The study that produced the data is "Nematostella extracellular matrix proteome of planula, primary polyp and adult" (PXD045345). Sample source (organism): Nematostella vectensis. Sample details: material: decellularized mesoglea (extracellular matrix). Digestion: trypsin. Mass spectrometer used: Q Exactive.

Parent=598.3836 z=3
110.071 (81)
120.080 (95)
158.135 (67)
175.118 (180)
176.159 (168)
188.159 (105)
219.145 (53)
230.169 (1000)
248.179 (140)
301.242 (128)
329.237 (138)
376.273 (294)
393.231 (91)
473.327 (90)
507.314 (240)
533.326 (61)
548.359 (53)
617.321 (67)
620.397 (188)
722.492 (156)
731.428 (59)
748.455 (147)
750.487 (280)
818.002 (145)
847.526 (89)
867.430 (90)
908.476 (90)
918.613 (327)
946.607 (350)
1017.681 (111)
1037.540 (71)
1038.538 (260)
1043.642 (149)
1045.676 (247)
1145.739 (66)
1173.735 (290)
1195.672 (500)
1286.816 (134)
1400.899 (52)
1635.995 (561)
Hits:
1. (+229.16)-YK(+229.16)PVVQLMK(+229.16), probability 99%
Formula: C76[13C]12H148N15[15N]3O18S | Calculated monoisotopic mass: 1792.1253 Da | Precursor mass error: +2.0 ppm | Matched intensity: 58% | Backbone bonds with an ion: 7 of 8 | Species: Nematostella vectensis | Order not fixed by the main ion series: P3-V4
Peak annotations:
376.273	y(1)
507.314	y(2)
620.397	y(3)
748.455	y(4)
847.526	y(5)
1043.642	y(7)
1400.899	y(8)
393.231	b(1)
750.487	b(2)
946.607	b(4)
1045.676	b(5)
1173.735	b(6)
1286.816	b(7)
731.428	y(4)-NH3
722.492	a(2)
918.613	a(4)
1017.681	a(5)
1145.739	a(6)
230.169	tag ion